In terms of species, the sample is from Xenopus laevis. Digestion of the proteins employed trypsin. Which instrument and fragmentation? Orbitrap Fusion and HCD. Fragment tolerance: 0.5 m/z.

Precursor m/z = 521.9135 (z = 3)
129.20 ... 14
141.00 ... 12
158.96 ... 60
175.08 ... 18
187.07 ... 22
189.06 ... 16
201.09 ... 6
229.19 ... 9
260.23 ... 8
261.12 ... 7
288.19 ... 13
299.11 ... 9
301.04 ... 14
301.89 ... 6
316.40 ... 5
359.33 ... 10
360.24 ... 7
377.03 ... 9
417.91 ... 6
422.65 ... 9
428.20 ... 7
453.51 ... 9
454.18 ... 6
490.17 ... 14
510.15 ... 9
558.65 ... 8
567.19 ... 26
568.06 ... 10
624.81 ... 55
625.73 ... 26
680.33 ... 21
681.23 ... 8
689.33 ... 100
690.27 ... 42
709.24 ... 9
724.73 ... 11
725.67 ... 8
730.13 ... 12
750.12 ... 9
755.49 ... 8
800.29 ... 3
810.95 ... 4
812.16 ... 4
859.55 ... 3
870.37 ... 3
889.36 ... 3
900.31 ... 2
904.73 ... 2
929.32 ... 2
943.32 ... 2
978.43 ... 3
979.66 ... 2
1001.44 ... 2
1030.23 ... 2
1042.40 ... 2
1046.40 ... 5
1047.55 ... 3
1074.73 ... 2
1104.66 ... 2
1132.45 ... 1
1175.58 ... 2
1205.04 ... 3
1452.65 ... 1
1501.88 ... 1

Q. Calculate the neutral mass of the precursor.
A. 1562.719 Da, the result of (m/z minus 1.00728) times 3.

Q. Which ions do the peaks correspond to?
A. [(158.96, "a2"), (175.08, "y1"), (187.07, "b2"), (189.06, "y3++"), (288.19, "a3"), (377.03, "y3"), (453.51, "y7++"), (490.17, "y4"), (510.15, "y8++"), (558.65, "y9-NH3++ or y9-H2O++"), (567.19, "y9++"), (624.81, "y10++"), (680.33, "y11-H2O++"), (689.33, "y11++"), (724.73, "y12++"), (750.12, "y6"), (889.36, "y7-NH3"), (943.32, "b8"), (1001.44, "y8-H2O")]

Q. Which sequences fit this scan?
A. DAEDNIREMLMAR, 99%

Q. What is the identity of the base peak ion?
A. At m/z 689.33 the ion is y11++, which denotes the last 11 residues (EDNIREMLMAR), charge 2+.